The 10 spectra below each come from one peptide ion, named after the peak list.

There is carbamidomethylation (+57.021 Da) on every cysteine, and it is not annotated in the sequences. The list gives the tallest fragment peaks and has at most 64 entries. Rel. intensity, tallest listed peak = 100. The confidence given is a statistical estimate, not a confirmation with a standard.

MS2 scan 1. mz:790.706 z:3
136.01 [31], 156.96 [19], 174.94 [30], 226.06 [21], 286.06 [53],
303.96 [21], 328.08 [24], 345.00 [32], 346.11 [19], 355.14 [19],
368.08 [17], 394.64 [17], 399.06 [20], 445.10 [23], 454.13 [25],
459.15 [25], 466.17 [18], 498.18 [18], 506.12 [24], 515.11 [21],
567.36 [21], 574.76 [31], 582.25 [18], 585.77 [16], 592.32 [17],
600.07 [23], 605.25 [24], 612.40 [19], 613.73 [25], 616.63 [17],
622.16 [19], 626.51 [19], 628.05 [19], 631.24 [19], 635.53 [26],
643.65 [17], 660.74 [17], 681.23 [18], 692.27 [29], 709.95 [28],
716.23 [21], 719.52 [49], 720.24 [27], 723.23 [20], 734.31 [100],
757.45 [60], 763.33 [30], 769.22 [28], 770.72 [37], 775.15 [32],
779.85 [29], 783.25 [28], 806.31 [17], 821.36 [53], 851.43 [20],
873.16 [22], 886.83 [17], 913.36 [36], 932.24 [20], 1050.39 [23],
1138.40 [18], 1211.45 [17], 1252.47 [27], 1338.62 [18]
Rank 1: SSEVSVDETLATTTQTDVETEK
Conf.: fairly high
Alternatives: -
Assignments:
* 156.96 = b2-H2O
* 174.94 = b2
* 303.96 = b3
* 506.12 = y4
* 605.25 = y5
* 660.74 = b13++
* 709.95 = y13-H2O++
* 720.24 = y6
* 769.22 = y14++
* 775.15 = b15++
* 821.36 = y7
* 1050.39 = y9
* 1252.47 = y11

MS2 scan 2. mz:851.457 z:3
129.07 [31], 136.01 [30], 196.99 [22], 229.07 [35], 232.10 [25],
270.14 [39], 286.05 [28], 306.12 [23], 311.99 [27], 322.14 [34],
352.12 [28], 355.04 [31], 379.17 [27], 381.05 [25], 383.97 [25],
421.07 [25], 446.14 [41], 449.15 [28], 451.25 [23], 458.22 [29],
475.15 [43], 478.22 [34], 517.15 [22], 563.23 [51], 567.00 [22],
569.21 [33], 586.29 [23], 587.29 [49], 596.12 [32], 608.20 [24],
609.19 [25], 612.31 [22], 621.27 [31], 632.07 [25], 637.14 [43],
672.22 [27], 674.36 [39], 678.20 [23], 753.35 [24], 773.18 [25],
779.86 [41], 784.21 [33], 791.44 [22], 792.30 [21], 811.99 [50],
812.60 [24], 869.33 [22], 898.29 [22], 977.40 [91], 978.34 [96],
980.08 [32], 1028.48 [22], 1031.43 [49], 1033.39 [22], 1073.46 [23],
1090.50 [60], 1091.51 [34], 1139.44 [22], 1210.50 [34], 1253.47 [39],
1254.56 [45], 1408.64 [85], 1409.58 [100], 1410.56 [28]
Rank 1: KLGFPVFNQIPTALEIFGEEFR
Conf.: high
Alternatives: -
Assignments:
* 322.14 = y2
* 446.14 = b4
* 449.15 = y7++
* 451.25 = y3
* 612.31 = b11-H2O++
* 621.27 = b11++
* 637.14 = y5
* 672.22 = b12++
* 784.21 = y6
* 1031.43 = b9
* 1139.44 = y9
* 1210.50 = y10
* 1408.64 = y12

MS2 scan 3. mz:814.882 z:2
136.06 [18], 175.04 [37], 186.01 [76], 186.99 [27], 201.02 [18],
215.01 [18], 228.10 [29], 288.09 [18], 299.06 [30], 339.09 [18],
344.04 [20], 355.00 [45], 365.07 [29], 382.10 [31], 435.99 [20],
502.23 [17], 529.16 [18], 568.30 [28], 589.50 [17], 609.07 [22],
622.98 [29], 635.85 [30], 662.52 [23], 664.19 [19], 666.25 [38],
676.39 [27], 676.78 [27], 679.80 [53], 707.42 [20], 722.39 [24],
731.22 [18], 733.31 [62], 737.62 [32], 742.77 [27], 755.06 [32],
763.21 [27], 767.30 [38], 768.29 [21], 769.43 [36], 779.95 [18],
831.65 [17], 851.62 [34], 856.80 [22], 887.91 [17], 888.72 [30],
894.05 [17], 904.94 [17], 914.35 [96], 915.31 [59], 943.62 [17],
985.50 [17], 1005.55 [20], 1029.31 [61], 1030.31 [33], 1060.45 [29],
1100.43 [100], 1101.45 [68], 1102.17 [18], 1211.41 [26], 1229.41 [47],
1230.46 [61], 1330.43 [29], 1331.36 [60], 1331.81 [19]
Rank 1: ANLTEADFTGTFADR
Conf.: high
Alternatives: -
Assignments:
* 175.04 = y1
* 186.01 = b2
* 299.06 = b3
* 344.04 = y3-NH3
* 382.10 = b4-H2O
* 529.16 = b5
* 666.25 = y6
* 722.39 = y13++
* 767.30 = y7
* 768.29 = y7 iso1
* 914.35 = y8
* 915.31 = y8 iso1
* 1029.31 = y9
* 1030.31 = y9 iso1
* 1100.43 = y10
* 1101.45 = y10 iso1
* 1211.41 = y11-H2O
* 1229.41 = y11
* 1330.43 = y12

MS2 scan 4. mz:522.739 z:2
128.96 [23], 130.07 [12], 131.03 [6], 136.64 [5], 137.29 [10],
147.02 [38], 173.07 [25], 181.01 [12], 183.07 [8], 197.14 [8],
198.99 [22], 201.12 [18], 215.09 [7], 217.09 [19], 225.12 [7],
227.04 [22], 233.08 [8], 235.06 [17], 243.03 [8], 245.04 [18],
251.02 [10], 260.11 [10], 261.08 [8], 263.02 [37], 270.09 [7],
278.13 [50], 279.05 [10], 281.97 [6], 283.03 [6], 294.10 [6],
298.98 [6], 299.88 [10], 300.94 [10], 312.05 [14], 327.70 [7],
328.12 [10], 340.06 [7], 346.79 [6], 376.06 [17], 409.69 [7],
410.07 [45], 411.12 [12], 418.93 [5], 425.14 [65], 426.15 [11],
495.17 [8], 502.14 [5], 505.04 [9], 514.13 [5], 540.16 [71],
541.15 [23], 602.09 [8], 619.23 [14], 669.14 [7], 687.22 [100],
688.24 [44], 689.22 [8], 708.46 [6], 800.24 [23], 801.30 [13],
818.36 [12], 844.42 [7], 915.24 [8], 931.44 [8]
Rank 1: EDIFDFMK
Conf.: high
Alternatives: -
Assignments:
* 128.96 = y1-H2O
* 147.02 = y1
* 217.09 = a2
* 227.04 = b2-H2O
* 245.04 = b2
* 260.11 = y2-H2O
* 278.13 = y2
* 340.06 = b3-H2O
* 425.14 = y3
* 426.15 = y3 iso1
* 505.04 = b4
* 540.16 = y4
* 541.15 = y4 iso1
* 602.09 = b5-H2O
* 669.14 = y5-H2O
* 687.22 = y5
* 688.24 = y5 iso1
* 800.24 = y6
* 801.30 = y6 iso1
* 915.24 = y7

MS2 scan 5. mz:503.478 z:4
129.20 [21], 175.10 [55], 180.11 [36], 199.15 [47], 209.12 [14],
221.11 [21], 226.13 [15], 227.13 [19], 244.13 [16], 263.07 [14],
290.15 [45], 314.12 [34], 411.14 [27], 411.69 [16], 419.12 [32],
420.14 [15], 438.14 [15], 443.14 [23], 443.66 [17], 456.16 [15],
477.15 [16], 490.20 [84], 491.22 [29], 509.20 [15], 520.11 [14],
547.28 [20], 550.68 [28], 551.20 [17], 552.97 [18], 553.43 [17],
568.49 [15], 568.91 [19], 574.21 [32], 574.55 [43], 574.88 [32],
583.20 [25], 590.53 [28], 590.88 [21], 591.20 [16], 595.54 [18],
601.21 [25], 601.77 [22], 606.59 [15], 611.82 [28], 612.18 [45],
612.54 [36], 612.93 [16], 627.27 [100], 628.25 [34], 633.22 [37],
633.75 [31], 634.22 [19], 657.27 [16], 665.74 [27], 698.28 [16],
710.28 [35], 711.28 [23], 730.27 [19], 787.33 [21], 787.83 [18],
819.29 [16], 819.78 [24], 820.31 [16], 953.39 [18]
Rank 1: ILM[Oxidation]DKETFDQM[Oxidation]HAEDR
Conf.: high
Alternatives: -
Assignments:
* 175.10 = y1
* 199.15 = a2
* 209.12 = b2-H2O
* 227.13 = b2
* 290.15 = y2
* 314.12 = y5++
* 419.12 = y3
* 490.20 = y4
* 491.22 = y4 iso1
* 509.20 = y8++
* 574.88 = b14+++
* 583.20 = y9++
* 627.27 = y5
* 628.25 = y5 iso1
* 633.22 = y10++
* 698.28 = y11++
* 787.83 = b13-H2O++
* 819.29 = y13++

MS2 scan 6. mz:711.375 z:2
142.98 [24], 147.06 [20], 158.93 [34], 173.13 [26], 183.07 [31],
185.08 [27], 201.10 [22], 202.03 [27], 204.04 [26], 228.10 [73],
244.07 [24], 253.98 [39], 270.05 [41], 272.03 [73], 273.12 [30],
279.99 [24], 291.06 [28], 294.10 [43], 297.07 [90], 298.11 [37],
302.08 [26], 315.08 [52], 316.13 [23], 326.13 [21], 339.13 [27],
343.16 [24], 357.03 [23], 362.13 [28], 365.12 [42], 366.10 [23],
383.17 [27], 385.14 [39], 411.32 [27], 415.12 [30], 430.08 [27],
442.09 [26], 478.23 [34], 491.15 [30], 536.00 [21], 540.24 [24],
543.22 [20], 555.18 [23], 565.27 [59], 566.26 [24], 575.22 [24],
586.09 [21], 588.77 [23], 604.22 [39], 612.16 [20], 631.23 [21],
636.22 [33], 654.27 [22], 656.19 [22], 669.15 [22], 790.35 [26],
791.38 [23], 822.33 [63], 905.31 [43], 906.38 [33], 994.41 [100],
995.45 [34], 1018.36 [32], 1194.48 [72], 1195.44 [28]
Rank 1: INSLGDWASLAFK
Conf.: high
Alternatives: -
Assignments:
* 147.06 = y1
* 158.93 = imm(W)
* 228.10 = b2
* 294.10 = y2
* 297.07 = b3-H2O
* 315.08 = b3
* 365.12 = y3
* 478.23 = y4
* 565.27 = y5
* 566.26 = y5 iso1
* 636.22 = y6
* 822.33 = y7
* 994.41 = y9
* 995.45 = y9 iso1
* 1194.48 = y11
* 1195.44 = y11 iso1

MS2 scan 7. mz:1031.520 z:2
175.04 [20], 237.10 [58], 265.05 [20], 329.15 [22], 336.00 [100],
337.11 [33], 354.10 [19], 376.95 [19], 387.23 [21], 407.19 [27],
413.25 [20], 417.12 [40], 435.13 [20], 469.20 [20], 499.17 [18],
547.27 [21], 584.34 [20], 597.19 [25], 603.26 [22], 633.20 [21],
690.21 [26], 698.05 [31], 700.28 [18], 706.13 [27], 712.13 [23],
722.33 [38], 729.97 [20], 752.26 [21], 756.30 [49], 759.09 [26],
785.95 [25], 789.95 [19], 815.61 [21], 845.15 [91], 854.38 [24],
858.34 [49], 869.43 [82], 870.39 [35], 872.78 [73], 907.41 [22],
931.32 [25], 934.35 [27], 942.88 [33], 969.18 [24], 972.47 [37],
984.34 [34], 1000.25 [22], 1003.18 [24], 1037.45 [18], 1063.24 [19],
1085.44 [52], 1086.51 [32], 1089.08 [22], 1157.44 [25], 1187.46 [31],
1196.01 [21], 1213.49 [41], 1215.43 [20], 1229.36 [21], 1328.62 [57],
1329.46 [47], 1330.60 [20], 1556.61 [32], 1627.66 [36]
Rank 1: TYAVADIDQTDLPIEEIR
Conf.: high
Alternatives: -
Assignments:
* 175.04 = y1
* 237.10 = a2
* 265.05 = b2
* 336.00 = b3
* 407.19 = a4
* 417.12 = y3
* 435.13 = b4
* 603.26 = b6-H2O
* 756.30 = y6
* 869.43 = y7
* 870.39 = y7 iso1
* 984.34 = y8
* 1085.44 = y9
* 1086.51 = y9 iso1
* 1213.49 = y10
* 1328.62 = y11
* 1329.46 = y11 iso1
* 1556.61 = y13
* 1627.66 = y14

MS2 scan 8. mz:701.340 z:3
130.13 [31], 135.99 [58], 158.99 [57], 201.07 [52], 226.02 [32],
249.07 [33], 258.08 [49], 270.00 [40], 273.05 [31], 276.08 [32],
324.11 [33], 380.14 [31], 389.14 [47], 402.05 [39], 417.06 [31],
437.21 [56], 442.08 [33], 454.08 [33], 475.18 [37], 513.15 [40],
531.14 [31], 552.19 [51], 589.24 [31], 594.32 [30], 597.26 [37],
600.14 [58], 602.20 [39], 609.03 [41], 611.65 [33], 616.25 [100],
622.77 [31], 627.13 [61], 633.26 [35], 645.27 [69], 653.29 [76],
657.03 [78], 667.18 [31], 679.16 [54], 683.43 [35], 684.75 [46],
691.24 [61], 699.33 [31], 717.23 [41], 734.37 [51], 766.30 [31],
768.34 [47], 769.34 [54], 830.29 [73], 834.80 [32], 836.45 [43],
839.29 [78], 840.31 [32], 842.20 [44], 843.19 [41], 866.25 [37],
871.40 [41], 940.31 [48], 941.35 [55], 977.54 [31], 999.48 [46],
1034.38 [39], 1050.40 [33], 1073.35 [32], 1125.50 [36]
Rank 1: LSVHYTEFGQTADTYIEK
Conf.: high
Alternatives: -
Assignments:
* 135.99 = imm(Y)
* 201.07 = b2
* 276.08 = y2
* 389.14 = y3
* 437.21 = b4
* 552.19 = y4
* 600.14 = b5
* 653.29 = y5
* 768.34 = y6
* 830.29 = b7
* 839.29 = y7
* 840.31 = y7 iso1
* 940.31 = y8
* 1034.38 = b9
* 1125.50 = y10

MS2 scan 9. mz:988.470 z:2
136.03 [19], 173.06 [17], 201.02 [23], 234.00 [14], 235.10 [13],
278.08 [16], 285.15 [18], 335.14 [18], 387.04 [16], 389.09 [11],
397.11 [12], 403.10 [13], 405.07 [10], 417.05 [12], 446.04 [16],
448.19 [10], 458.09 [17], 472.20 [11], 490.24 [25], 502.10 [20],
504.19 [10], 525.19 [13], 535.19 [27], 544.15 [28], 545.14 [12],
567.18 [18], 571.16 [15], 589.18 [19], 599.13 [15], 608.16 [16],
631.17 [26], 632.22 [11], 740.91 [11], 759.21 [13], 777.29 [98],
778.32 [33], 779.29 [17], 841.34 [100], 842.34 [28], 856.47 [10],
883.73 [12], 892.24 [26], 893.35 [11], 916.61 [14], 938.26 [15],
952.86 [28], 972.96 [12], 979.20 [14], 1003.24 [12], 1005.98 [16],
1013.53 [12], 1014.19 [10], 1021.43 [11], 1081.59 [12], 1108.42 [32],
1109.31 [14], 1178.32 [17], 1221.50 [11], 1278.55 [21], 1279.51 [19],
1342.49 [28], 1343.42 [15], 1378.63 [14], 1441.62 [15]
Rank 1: SLGNYVGLSEDPLSM[Oxidation]YSK
Conf.: fairly high
Alternatives: -
Assignments:
* 136.03 = imm(Y)
* 173.06 = a2
* 201.02 = b2
* 234.00 = y2
* 397.11 = y3
* 535.19 = b5
* 544.15 = y4
* 545.14 = y4 iso1
* 631.17 = y5
* 632.22 = y5 iso1
* 841.34 = y7
* 842.34 = y7 iso1
* 1342.49 = y12
* 1343.42 = y12 iso1
* 1441.62 = y13

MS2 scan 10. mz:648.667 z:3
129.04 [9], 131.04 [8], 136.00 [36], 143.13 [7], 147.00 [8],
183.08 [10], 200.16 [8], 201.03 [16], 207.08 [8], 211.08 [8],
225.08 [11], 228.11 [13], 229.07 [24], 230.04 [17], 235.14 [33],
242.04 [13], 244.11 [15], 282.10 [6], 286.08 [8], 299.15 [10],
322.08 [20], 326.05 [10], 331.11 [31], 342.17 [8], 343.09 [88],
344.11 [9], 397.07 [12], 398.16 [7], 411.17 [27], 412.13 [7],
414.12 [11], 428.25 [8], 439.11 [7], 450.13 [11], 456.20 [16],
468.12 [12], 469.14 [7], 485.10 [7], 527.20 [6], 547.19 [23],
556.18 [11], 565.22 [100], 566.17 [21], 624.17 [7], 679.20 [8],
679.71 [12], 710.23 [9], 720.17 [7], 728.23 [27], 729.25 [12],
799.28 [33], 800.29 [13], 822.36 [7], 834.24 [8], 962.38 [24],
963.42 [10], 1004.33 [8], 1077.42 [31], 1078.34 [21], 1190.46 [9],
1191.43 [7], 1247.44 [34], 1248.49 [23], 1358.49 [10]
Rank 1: INDLLQGLDYAYPHSPK
Conf.: high
Alternatives: -
Assignments:
* 129.04 = y1-H2O
* 136.00 = imm(Y)
* 147.00 = y1
* 200.16 = a2
* 211.08 = b2-NH3
* 228.11 = b2
* 244.11 = y2
* 326.05 = b3-NH3
* 331.11 = y3
* 343.09 = b3
* 439.11 = b4-NH3
* 450.13 = y4-H2O
* 456.20 = b4
* 468.12 = y4
* 547.19 = y5-H2O
* 565.22 = y5
* 566.17 = y5 iso1
* 624.17 = y11++
* 679.20 = b6-H2O or y12-H2O++
* 710.23 = y6-H2O
* 728.23 = y6
* 729.25 = y6 iso1
* 799.28 = y7
* 800.29 = y7 iso1
* 962.38 = y8
* 963.42 = y8 iso1
* 1077.42 = y9
* 1078.34 = y9 iso1
* 1190.46 = y10
* 1191.43 = y10 iso1
* 1247.44 = y11
* 1248.49 = y11 iso1

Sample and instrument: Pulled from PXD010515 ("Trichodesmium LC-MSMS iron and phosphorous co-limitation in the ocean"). The sample derives from Trichodesmium erythraeum IMS101. Sample details: strain: IMS101. Peptides were produced with trypsin as the protease. Instrument for these spectra: Orbitrap Fusion. Fragment masses are of low resolution, good to about 0.5 m/z.